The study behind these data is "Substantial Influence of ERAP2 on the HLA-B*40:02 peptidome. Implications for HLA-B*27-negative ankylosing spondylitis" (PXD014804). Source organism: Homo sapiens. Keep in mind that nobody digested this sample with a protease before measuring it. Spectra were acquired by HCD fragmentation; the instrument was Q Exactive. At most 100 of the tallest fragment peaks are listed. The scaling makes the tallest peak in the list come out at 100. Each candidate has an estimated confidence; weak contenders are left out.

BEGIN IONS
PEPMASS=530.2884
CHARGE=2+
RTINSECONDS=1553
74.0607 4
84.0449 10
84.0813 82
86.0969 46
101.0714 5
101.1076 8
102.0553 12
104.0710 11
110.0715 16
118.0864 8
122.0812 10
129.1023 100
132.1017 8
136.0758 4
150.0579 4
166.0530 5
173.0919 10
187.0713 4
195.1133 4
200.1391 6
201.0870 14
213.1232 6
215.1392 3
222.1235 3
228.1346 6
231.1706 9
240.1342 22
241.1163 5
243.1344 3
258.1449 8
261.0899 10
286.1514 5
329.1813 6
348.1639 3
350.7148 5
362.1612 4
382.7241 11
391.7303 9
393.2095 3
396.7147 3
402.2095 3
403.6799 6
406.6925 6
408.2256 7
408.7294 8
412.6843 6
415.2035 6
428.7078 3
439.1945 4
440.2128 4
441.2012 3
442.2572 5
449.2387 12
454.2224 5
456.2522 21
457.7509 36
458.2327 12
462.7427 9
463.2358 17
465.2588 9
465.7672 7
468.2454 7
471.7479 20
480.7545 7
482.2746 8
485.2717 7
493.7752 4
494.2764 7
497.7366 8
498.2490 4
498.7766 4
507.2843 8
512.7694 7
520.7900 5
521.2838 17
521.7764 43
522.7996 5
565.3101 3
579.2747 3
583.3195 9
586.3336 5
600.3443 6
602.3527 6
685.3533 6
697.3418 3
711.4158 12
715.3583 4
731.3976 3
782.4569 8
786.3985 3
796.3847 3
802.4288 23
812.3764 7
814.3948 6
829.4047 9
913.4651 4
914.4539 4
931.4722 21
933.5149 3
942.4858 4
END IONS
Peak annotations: 118.0864 = y1 +V | 231.1706 = y2 +L | 602.3527 = y5 +KEN | 731.3976 = y6 +E | 802.4288 = y7 +A | 931.4722 = y8 +E | 258.1449 = b2 +KE | 329.1813 = b3 +A | 715.3583 = b6 +EKE | 829.4047 = b7 +N | 415.2035 = b7^2+ | 942.4858 = b8 +L | 471.7479 = b8^2+ | 393.2095 = y7-NH3^2+ | 913.4651 = y8-H2O | 914.4539 = y8-NH3 | 240.1342 = b2-H2O | 241.1163 = b2-NH3 | 440.2128 = b4-H2O | 441.2012 = b4-NH3 | 812.3764 = b7-NH3 | 406.6925 = b7-NH3^2+ | 462.7427 = b8-H2O^2+ | 463.2358 = b8-NH3^2+ | 101.1076 = a1 | 521.2838 = prec-H2O^2+ | 521.7764 = prec-NH3^2+ | 485.2717 = int. KENL | 84.0449 = E-H2O immonium | 84.0813 = K-NH3 immonium | 86.0969 = L/I immonium | 102.0553 = E immonium
Suggested sequence: KEAEKENLV, near certain
PTMs: none | Molecular formula: C45H78N12O17 | Monoisotopic mass: 1058.5608 Da | Intensity explained: 44% | Bonds covered: 7 of 8 | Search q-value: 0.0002 | From protein: Targeting protein for Xklp2 (TPX2, Q9ULW0) | Protein positions: 83-91 | Taxon: Homo sapiens | Measured neutral mass: 1058.562 Da | Stretches of unproven order: K5-E6
Probable co-eluting peptide: REPVTKAEM, 2+, precursor 530.78. Ions: 150.0579 = y1 | 286.1514 = b2 | 482.2746 = b4 | 583.3195 = b5 | 711.4158 = b6 | 782.4569 = b7